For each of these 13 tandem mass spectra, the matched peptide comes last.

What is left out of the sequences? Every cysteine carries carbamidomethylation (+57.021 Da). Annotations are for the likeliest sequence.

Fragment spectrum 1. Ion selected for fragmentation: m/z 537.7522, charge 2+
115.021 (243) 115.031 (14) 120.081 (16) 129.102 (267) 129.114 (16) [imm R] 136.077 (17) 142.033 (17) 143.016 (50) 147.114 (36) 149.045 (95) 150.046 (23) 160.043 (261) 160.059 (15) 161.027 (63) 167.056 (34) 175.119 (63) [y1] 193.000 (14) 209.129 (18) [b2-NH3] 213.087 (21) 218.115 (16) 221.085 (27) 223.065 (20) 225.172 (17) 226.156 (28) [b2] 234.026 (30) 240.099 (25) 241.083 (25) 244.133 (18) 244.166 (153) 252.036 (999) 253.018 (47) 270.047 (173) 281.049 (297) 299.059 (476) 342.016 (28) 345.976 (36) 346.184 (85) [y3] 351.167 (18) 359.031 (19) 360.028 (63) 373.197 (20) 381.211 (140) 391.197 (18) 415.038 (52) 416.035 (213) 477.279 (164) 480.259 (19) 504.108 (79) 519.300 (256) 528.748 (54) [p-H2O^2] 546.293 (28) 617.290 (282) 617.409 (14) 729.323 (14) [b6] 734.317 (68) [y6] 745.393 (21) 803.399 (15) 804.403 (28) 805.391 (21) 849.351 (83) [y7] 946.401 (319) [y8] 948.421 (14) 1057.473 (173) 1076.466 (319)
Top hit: KPDSWDGNR
P(correct): 0.90

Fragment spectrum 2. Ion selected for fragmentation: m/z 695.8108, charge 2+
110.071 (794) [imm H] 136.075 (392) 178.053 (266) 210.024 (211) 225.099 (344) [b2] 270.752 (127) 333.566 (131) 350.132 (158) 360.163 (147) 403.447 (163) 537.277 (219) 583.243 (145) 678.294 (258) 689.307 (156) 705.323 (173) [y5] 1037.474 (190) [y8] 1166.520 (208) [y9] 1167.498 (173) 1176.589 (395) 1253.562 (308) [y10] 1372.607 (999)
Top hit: HSENFAWTENR
P(correct): 0.90

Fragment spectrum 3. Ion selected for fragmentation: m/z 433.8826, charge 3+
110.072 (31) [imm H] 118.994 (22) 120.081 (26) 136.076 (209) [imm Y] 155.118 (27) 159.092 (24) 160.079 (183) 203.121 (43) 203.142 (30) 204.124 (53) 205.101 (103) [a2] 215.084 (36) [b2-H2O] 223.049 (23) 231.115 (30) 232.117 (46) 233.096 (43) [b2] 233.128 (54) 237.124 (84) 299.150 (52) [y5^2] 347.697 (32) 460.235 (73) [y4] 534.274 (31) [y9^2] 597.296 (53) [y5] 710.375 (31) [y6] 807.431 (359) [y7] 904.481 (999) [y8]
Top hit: MTYPPLHGPMR
P(correct): 0.99

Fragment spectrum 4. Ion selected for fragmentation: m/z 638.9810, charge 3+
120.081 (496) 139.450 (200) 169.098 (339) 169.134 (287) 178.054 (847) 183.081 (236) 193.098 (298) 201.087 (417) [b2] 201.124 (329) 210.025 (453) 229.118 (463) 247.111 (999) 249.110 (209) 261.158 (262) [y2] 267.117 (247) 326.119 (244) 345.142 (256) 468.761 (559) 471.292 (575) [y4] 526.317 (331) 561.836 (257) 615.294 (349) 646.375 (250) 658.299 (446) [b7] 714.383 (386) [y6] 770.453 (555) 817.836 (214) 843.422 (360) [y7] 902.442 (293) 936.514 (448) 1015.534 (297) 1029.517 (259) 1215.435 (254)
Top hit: EAISDAALEATENEPLNK
P(correct): 0.90

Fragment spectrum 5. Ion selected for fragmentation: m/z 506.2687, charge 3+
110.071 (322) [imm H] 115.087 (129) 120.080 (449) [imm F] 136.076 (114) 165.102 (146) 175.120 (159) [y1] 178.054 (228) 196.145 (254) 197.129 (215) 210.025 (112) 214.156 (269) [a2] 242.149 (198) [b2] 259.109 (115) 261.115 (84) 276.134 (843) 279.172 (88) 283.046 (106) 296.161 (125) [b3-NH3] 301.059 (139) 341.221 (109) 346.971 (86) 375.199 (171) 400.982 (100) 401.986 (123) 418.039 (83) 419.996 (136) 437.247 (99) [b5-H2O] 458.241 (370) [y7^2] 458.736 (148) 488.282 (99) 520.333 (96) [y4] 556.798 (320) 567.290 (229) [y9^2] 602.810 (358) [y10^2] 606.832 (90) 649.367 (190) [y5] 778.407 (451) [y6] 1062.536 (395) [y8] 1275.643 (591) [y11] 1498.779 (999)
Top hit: QLAAAFHEEFVVR
P(correct): 0.99

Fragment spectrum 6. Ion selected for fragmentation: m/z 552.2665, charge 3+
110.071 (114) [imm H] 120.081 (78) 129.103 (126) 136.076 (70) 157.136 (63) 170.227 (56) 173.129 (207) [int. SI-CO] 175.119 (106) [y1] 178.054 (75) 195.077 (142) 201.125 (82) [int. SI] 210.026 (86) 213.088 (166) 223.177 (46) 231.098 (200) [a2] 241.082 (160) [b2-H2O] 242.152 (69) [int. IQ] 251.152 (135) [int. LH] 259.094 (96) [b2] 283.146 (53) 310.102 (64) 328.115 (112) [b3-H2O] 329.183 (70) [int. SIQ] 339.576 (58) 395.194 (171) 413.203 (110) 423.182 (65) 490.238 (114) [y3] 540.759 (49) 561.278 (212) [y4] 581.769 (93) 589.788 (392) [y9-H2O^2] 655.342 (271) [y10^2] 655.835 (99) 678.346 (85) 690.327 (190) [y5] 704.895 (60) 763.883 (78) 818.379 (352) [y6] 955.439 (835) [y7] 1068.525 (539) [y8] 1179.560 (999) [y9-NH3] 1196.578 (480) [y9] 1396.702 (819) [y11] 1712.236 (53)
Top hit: EESIQLHQEAWER
P(correct): 0.99

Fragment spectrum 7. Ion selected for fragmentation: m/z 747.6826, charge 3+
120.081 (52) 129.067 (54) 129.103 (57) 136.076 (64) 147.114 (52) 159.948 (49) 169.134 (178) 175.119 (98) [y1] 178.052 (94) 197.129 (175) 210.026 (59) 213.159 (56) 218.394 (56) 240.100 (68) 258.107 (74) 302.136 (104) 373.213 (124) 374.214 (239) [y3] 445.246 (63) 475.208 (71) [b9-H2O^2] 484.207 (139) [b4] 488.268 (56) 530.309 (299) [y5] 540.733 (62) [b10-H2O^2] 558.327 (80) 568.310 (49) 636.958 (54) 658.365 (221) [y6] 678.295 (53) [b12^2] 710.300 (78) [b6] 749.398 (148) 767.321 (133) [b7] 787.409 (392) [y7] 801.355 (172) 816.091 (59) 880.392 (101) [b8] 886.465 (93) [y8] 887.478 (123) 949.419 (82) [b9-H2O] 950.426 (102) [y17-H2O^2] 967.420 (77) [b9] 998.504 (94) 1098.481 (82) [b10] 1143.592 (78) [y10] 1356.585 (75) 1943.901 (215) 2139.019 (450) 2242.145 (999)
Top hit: HSVCPEGLSMEQVEQGVAQR
P(correct): 0.99

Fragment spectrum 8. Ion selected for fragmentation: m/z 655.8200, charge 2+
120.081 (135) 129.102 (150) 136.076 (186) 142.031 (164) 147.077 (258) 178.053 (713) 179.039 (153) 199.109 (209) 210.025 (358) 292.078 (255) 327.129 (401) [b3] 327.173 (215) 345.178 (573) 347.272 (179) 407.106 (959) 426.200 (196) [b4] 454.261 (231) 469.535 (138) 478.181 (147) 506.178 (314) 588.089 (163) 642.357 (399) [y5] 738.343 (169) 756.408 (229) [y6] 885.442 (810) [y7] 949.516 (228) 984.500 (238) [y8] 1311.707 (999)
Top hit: DPNVENPEQIR
P(correct): 0.90

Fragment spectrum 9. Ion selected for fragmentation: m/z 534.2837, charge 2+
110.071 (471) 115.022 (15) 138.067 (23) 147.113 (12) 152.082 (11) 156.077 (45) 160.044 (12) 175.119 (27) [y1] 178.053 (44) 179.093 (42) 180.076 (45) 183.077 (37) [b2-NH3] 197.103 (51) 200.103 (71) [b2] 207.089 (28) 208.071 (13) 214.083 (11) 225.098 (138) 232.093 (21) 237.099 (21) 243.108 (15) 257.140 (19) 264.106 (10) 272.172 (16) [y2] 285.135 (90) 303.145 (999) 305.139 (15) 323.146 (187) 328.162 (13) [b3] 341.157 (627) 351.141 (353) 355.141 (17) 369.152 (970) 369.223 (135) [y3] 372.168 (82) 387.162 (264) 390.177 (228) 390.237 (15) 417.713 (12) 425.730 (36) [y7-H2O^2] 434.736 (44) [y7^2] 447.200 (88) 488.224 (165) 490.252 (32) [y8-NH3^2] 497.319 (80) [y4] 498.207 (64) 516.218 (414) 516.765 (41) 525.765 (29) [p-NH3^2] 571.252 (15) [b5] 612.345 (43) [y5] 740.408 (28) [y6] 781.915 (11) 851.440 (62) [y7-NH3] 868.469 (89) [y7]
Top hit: AQQQDKPPR
P(correct): 0.90

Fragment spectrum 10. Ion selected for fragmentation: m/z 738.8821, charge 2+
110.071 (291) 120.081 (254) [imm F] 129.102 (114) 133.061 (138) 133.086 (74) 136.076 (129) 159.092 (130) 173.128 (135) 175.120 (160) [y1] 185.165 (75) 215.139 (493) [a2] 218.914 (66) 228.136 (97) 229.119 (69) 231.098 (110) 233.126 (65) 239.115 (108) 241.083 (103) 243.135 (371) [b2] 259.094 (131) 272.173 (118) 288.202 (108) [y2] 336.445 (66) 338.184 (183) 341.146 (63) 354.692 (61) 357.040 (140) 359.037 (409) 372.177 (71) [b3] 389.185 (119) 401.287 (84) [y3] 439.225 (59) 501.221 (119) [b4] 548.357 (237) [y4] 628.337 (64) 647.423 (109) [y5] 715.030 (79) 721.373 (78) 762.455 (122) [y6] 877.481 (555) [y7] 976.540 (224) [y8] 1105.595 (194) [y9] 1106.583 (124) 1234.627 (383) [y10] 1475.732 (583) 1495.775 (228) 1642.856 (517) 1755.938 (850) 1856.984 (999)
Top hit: LEEEVDDVFLIR
P(correct): 0.99

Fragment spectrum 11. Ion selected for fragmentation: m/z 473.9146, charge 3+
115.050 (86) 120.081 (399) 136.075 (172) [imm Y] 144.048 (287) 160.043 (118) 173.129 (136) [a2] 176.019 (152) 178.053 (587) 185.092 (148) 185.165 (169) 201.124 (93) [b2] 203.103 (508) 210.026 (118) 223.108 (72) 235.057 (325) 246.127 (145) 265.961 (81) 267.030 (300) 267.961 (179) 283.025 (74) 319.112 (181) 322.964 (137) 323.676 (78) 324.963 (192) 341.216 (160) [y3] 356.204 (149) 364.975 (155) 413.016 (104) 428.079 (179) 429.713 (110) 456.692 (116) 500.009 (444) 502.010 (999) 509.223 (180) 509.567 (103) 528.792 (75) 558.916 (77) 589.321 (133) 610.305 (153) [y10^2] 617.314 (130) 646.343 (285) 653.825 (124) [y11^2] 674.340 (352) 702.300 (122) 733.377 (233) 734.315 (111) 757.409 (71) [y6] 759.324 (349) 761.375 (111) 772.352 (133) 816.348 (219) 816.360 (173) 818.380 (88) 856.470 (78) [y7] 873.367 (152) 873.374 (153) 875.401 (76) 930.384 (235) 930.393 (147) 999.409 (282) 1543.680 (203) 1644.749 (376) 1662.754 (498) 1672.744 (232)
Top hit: LSYAEVCQKPPK
P(correct): 0.90

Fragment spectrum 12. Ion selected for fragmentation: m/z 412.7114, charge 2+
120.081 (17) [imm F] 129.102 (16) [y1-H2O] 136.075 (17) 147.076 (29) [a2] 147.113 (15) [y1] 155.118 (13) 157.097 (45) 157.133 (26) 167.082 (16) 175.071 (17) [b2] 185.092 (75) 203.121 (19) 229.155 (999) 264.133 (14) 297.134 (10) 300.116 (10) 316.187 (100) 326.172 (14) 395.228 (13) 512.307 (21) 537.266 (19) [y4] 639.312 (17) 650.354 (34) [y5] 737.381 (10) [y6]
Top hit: SSLNFEK
P(correct): 0.90

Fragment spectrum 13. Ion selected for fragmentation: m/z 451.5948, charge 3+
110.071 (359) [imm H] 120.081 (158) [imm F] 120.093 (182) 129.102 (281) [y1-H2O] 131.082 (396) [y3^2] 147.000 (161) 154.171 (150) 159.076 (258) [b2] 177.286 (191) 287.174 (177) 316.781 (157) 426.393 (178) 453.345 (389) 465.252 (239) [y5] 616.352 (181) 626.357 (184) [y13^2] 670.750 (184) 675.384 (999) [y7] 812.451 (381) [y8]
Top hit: TGGVLLHPIFGGGK
P(correct): 0.90

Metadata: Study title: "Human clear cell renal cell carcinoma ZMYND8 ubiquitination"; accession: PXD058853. Derived from Homo sapiens. The study asks how the ubiquitin ligase adaptor SPOP modifies ZMYND8 in clear cell renal cell carcinoma and drives mTOR inhibitor resistance. For this dataset, tagged ZMYND8 was co-expressed with ubiquitin and SPOP in 293T cells and immunopurified (anti-HA or anti-Flag) to map ubiquitination sites. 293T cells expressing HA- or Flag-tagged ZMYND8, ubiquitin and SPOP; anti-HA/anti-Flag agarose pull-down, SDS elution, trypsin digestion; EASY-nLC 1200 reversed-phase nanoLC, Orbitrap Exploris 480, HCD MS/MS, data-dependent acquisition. The protease here was trypsin. Note that fragments of known charge are reported as if singly charged.